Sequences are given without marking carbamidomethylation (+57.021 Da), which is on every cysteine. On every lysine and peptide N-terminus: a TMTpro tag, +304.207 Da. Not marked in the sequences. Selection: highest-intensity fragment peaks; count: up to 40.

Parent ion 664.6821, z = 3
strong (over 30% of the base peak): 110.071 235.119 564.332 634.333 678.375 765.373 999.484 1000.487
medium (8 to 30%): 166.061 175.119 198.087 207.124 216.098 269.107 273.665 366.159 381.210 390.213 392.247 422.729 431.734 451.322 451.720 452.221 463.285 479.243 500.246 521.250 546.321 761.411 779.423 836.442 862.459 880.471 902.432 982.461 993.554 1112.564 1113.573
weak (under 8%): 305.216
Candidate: SATNTTLPHMLMSQR (99%)
Elemental formula: C77[13C]7H143N23[15N]2O26S2
Share of listed intensity explained: 88%
Bonds covered: 13 of 14
Species: Homo sapiens
Marked peaks: 110.071 immonium H, 175.119 y1, 198.087 TN-H2O internal, 207.124 PH-CO internal, 216.098 TN internal, 235.119 PH internal, 269.107 HM internal, 305.216 whole tag, 366.159 PHM internal, 390.213 y3, 392.247 b1, 451.720 y7 2+, 463.285 b2, 479.243 LPHM internal, 500.246 y8 2+, 521.250 y4, 546.321 b3-H2O, 564.332 b3, 634.333 y5, 678.375 b4, 761.411 b5-H2O, 765.373 y6, 779.423 b5, 862.459 b6-H2O, 880.471 b6, 902.432 y7, 982.461 y8-NH3, 993.554 b7, 999.484 y8, 1000.487 y8 M+1, 1112.564 y9, 1113.573 y9 M+1

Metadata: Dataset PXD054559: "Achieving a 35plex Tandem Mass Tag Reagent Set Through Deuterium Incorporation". The specimen is from Homo sapiens. Cell lysis in 8 M urea/EPPS, reduction (TCEP), alkylation (iodoacetamide), chloroform-methanol precipitation, Lys-C/trypsin digestion, TMTpro/TMTproD labelling with bridge channel, pooling, Sep-Pak desalting; Orbitrap Exploris 480 / Eclipse LC-MS/MS. Sample details: material: cells. The digesting enzyme was trypsin. Fragmentation was done with HCD.